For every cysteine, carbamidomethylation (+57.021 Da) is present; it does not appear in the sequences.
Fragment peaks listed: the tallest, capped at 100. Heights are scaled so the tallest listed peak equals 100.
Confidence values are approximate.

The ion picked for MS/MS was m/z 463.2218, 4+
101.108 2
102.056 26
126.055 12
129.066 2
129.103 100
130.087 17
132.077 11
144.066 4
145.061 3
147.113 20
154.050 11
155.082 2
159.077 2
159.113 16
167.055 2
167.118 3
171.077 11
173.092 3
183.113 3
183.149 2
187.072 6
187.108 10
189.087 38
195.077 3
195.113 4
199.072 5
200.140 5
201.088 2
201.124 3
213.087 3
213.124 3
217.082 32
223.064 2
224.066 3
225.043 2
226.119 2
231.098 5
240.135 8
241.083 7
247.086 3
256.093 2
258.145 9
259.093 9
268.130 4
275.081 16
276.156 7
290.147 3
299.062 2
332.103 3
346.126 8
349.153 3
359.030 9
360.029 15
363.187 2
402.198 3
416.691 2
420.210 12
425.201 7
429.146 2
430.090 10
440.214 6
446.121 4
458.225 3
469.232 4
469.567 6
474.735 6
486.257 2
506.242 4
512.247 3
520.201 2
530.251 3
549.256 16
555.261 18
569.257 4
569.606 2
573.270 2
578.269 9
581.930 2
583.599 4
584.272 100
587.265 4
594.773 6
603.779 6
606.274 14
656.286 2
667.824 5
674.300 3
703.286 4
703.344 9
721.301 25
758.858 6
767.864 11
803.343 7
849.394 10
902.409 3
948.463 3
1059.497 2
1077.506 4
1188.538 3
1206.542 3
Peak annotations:
147.113,y1
276.156,y2
363.187,y3
420.210,y4
549.256,y5
606.274,y6
721.301,y7
849.394,y8
425.201,y8(2+)
948.463,y9
474.735,y9(2+)
1077.506,y10
1206.542,y11
603.779,y11(2+)
667.824,y12(2+)
703.344,y13(2+)
469.232,y13(3+)
767.864,y14(2+)
512.247,y14(3+)
555.261,y15(3+)
584.272,y16(3+)
187.108,b2
902.409,b8
129.103,y1-H2O
130.087,y1-NH3
258.145,y2-H2O
173.092,y3-H2O(2+)
402.198,y4-H2O
703.286,y7-H2O
416.691,y8-NH3(2+)
1059.497,y10-H2O
530.251,y10-H2O(2+)
1188.538,y11-H2O
594.773,y11-H2O(2+)
758.858,y14-H2O(2+)
159.113,a2
145.061,int(GS)
159.077,int(GE-CO)
187.072,int(GE)
189.087,int(SE-CO)
199.072,int(SE-H2O)
200.140,int(AK)
201.088,int(EA)
217.082,int(SE)
231.098,int(EE-CO)
241.083,int(EE-H2O)
259.093,int(EE)
346.126,int(SEE)
458.225,int(EEAK)
486.257,int(KEEV)
101.108,Imm-K
102.056,Imm-E
469.567,y13(3+) 13C
Best match: VSEEAKEEVKDGEGSEK, probability 0.99
Chemical formula: C75H124N20O34; Calculated monoisotopic mass: 1848.8589 Da; Precursor error: -0.4 ppm; Explained intensity: 74%; Cleavages seen: 16 of 16; Protein: Bm10410 (Bm10410, A0A0K0IN56); Position in protein: 272-288; Organism: Brugia malayi; Neutral mass: 1848.858 Da; Residues the ladder does not order: none

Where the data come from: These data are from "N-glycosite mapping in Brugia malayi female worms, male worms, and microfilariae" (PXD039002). Organism of origin: Brugia malayi. Experimental condition: material: whole worms; time: adult male; treatment: PNGase F deglycosylation in 18O water; extract: total tryptic peptides (no enrichment). Proteins were subjected to digestion with trypsin. Acquisition was done on Q Exactive.